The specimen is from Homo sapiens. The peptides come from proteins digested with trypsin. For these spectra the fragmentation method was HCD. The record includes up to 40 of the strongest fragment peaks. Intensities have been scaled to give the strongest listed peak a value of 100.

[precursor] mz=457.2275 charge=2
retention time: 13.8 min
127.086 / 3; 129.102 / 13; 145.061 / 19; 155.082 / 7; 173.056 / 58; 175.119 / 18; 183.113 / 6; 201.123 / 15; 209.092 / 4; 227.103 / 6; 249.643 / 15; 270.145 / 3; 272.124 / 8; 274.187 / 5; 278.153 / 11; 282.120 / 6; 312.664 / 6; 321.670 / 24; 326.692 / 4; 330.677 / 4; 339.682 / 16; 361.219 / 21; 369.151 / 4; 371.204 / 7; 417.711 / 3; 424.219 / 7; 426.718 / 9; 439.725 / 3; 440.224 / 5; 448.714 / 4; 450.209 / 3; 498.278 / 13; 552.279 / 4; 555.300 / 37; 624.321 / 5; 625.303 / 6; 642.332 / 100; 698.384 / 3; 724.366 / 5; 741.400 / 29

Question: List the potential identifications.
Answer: [Carbamyl]-EVSGHSVR
Confidence in the match: almost certain, 99%

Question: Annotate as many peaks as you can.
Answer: 642.33 [y(6)], 173.06 [b(1)], 555.30 [y(5)], 741.40 [y(7)], 321.67 [y(6)^2+], 361.22 [y(3)], 145.06 [a(1)], 175.12 [y(1)], 249.64 [y(4)^2+], 498.28 [y(4)], 278.15 [y(5)^2+], 272.12 [b(2)], 371.20 [y(7)^2+], 282.12 [int. SGH], 625.30 [y(6)-NH3], 312.66 [y(6)-H2O^2+], 274.19 [y(2)], 624.32 [y(6)-H2O], 448.71 [precursor-NH3^2+], 369.15 [int. SGHS]

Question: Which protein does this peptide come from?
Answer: SAFB-like transcription modulator (SLTM, Q9NWH9), residues 907 to 914.

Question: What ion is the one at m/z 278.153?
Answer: The ion y(5)^2+ accounts for m/z 278.153: the last 5 residues (GHSVR), charge 2+.

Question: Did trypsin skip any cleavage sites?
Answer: The peptide contains none.